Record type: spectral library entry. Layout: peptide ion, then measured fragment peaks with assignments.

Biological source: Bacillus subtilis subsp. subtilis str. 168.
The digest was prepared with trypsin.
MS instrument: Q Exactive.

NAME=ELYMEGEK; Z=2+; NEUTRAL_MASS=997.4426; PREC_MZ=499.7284
#m/e | rel. int. | annotation
102.056 | 807 | a1
104.053 | 1946 | imm. M
112.051 | 1066 | 
120.081 | 2013 | 
129.102 | 5034 | y1-H2O
130.086 | 2432 | y1-NH3
136.076 | 10000 | imm. Y
141.102 | 2461 | 
147.113 | 5298 | y1
169.096 | 2197 | 
171.113 | 969 | 
175.120 | 1274 | 
177.827 | 760 | 
183.149 | 1346 | 
185.165 | 2454 | 
187.108 | 4036 | 
197.129 | 3220 | 
210.366 | 1335 | 
210.390 | 4314 | 
213.161 | 727 | 
215.139 | 5078 | a2
219.113 | 952 | 
282.182 | 1410 | 
303.214 | 4526 | 
304.833 | 756 | 
321.095 | 697 | 
333.177 | 2576 | y3
462.218 | 2520 | y4
593.259 | 3132 | y5
716.448 | 2146 | 
756.326 | 2010 | y6
//
Confidence: near certain

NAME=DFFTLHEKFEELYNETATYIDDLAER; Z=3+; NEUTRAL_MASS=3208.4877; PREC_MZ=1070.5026
#m/e | rel. int. | annotation
102.056 | 521 | imm. E
110.072 | 502 | imm. H
120.081 | 4097 | imm. F
136.076 | 4290 | imm. Y
175.119 | 2554 | y1
215.140 | 606 | int(TL)
216.098 | 447 | int(NE-CO)
226.081 | 573 | int(NE-H2O)
235.108 | 4177 | a2
237.124 | 501 | 
243.133 | 589 | int(EL)
244.093 | 1470 | int(NE)
249.125 | 793 | int(FT)
249.158 | 812 | 
259.092 | 541 | int(EE)
263.103 | 3904 | b2
277.119 | 630 | int(FE)
278.114 | 1139 | int(YN)
304.162 | 471 | y2
327.129 | 788 | int(NET-H2O)
345.141 | 481 | int(NET)
375.199 | 1085 | y3
406.156 | 1115 | 
410.171 | 1334 | b3
488.284 | 3589 | y4
493.206 | 1427 | b4-H2O
511.218 | 1288 | b4
603.311 | 3486 | y5
606.293 | 875 | b5-H2O
624.309 | 533 | b5
718.337 | 3882 | y6
761.359 | 1542 | b6
831.419 | 5708 | y7
890.410 | 1644 | b7
907.427 | 591 | b14^2
913.442 | 824 | 
994.484 | 6309 | y8
996.473 | 470 | 
1014.475 | 453 | 
1018.495 | 930 | b8
1076.510 | 734 | 
1095.532 | 10000 | y9
1127.590 | 593 | 
1147.546 | 1071 | b9-H2O
1161.560 | 425 | 
1166.568 | 9058 | y10
1249.595 | 688 | y11-H2O
1267.615 | 7388 | y11
1294.604 | 1421 | b10
1378.631 | 567 | y12-H2O
1396.664 | 2467 | y12
1423.646 | 2561 | b11
1492.677 | 767 | y13-H2O
1508.746 | 795 | a12
1510.707 | 2734 | y13
1536.733 | 1985 | b12
1537.756 | 643 | 
1671.804 | 823 | a13
1673.751 | 1090 | y14
1681.786 | 580 | b13-H2O
1699.788 | 1770 | b13
1814.833 | 565 | 
1925.872 | 472 | b15-NH3
1942.881 | 1078 | b15
//
Confidence: near certain

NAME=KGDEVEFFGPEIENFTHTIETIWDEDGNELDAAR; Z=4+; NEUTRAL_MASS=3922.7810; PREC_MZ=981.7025
#m/e | rel. int. | annotation
110.072 | 512 | imm. H
120.081 | 1724 | imm. F
130.065 | 2021 | 
132.081 | 1168 | 
159.092 | 10000 | imm. W
170.060 | 567 | 
175.119 | 2646 | y1
187.144 | 834 | int(TI-CO)
213.088 | 528 | 
215.140 | 500 | int(TI)
217.082 | 545 | int(DE-CO)
227.103 | 501 | int(PE)
245.076 | 784 | int(DE)
246.156 | 1313 | y2
284.125 | 601 | b3-NH3
285.087 | 1992 | 
301.152 | 506 | b3
302.114 | 2146 | int(WD)
317.193 | 4714 | y3
415.199 | 526 | y4-NH3
431.156 | 570 | int(WDE)
432.220 | 3926 | y4
529.261 | 615 | b5
545.306 | 3123 | y5
656.335 | 558 | y6-H2O
658.304 | 950 | b6
674.344 | 2175 | y6
788.388 | 1312 | y7
805.370 | 1515 | b7
845.412 | 6094 | y8
943.421 | 835 | y9-NH3
952.438 | 2664 | b8
960.439 | 4949 | y9
1009.461 | 1927 | b9
1039.492 | 911 | b18^2
1071.460 | 1163 | y10-H2O
1088.041 | 659 | 
1089.479 | 4041 | y10
1096.012 | 593 | b19^2
1187.483 | 886 | y11-NH3
1189.052 | 673 | 
1189.536 | 486 | 
1193.558 | 546 | 
1204.510 | 5498 | y11
1206.500 | 667 | 
1235.563 | 1525 | b11
1267.618 | 926 | b22^2
1287.155 | 494 | 
1390.585 | 4824 | y12
1810.930 | 939 | 
1976.911 | 703 | b17
2059.934 | 1598 | b18-H2O
2075.022 | 1222 | 
2078.958 | 1461 | 
2173.028 | 983 | b19-H2O
2192.038 | 1157 | 
2261.126 | 803 | 
2320.082 | 3767 | b20
2403.112 | 9399 | b21-H2O
2421.135 | 3423 | b21
2506.226 | 528 | a22
2516.210 | 2595 | b22-H2O
2517.177 | 1514 | b22-NH3
2534.204 | 1744 | b22
//
Confidence: near certain

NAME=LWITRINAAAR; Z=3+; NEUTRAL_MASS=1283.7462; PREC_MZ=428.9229
#m/e | rel. int. | annotation
113.108 | 243 | 
120.081 | 556 | 
129.102 | 2136 | 
130.065 | 252 | 
130.086 | 494 | 
132.081 | 707 | 
136.076 | 653 | 
141.102 | 4067 | 
147.113 | 655 | 
148.068 | 208 | 
149.045 | 282 | 
159.077 | 242 | 
159.092 | 767 | imm. W
167.055 | 1346 | 
170.061 | 324 | 
171.113 | 213 | 
174.056 | 245 | 
175.119 | 1337 | y1
187.087 | 895 | 
187.144 | 205 | 
192.068 | 248 | 
199.108 | 200 | 
199.178 | 222 | 
203.127 | 325 | 
227.155 | 230 | 
259.029 | 215 | 
272.176 | 2378 | a2
300.171 | 951 | b2
301.186 | 1108 | 
322.187 | 208 | 
341.019 | 573 | 
342.993 | 220 | 
359.029 | 7993 | 
368.783 | 202 | 
407.210 | 331 | 
484.790 | 241 | b8^2
486.194 | 497 | 
502.277 | 339 | y5
615.350 | 367 | 
631.344 | 238 | 
769.602 | 216 | 
855.476 | 575 | y8-NH3
872.505 | 1953 | y8
985.590 | 10000 | y9
1171.669 | 3730 | y10
//
Confidence: near certain